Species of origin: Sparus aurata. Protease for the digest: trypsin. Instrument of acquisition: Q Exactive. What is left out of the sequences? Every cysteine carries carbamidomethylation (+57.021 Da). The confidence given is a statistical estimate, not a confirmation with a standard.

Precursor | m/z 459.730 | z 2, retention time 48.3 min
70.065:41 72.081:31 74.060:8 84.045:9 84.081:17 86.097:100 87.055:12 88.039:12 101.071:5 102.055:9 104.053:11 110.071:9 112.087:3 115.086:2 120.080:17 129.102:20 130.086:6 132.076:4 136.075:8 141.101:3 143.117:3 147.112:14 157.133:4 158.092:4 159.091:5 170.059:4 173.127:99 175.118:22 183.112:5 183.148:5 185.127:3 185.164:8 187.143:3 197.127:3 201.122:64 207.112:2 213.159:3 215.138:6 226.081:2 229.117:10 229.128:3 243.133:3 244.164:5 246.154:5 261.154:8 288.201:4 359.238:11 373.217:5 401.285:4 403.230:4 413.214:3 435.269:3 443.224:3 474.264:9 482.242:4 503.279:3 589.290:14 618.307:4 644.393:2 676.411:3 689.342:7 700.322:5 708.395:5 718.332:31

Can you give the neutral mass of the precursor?
The neutral mass is 917.445 Da, from (m/z − 1.00728) × 2.

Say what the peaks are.
175.118 y1 +R | 246.154 y2 +A | 359.238 y3 +L | 474.264 y4 +D | 589.290 y5 +D | 718.332 y6 +E | 201.122 b2 +SL | 158.092 y1-NH3 | 229.128 y2-NH3 | 700.322 y6-H2O | 183.112 b2-H2O | 173.127 a2 | 157.133 internal LA-CO | 185.127 internal LA | 215.138 internal LE-CO | 229.117 internal DL | 243.133 internal LE | 84.045 E-H2O immonium | 86.097 L/I immonium | 88.039 D immonium | 102.055 E immonium | 112.087 R-NH3 immonium

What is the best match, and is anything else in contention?
SLEDDLAR, 99%

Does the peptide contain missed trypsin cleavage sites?
Zero missed sites.

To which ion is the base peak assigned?
mz=86.097; ion=L/I immonium; description=the immonium ion of leucine or isoleucine